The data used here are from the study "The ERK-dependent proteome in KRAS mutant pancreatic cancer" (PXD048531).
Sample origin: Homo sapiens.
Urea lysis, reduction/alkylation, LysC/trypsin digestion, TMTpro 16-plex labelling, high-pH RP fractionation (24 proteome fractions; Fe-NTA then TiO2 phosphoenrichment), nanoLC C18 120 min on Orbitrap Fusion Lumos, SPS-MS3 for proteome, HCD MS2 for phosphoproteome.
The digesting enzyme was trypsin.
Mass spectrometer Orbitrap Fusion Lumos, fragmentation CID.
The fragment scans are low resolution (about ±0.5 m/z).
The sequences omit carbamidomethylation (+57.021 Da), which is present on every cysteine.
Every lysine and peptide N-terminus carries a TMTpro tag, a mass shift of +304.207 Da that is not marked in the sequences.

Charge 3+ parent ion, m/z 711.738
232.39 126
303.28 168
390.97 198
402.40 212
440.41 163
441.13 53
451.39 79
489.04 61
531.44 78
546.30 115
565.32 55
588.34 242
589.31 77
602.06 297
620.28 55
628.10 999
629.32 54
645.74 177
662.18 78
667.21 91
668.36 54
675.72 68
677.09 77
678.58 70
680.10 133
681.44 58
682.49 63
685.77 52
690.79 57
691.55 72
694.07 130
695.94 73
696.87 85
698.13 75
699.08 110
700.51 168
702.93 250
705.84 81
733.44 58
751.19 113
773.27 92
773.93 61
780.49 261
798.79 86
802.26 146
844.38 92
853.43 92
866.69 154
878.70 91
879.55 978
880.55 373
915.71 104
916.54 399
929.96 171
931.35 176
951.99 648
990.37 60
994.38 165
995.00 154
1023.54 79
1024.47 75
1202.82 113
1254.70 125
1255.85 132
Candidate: LQYAVPIISQQGEVAGR (99%)
Formula: C89[13C]7H158N24[15N]2O28
Calculated monoisotopic mass: 2132.1914 Da
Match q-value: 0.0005
From protein: Kinesin-like protein KIF13A (KIF13A, Q9H1H9)
Observed mass: 2132.192 Da
Residues whose order the peaks leave open: L1-Q2, Y3-A4, P6-I8, G16-R17
Annotation: 628.10 [y12^2], 879.55 [b5], 951.99 [b15^2], 880.55 [b5+i], 602.06 [b8^2], 780.49 [b4], 588.34 [y6], 402.40 [y4], 390.97 [b4^2], 645.74 [b9^2], 931.35 [y9], 303.28 [y3], 700.51 [b10-H2O^2], 440.41 [b5^2], 866.69 [b13^2], 802.26 [b12^2], 232.39 [y2], 1254.70 [y12], 546.30 [b2], 1202.82 [b8], 844.38 [y8], 705.84 [parent-H2O^3], 531.44 [y5], 589.31 [y6+i], 691.55 [b3-H2O], 681.44 [a3]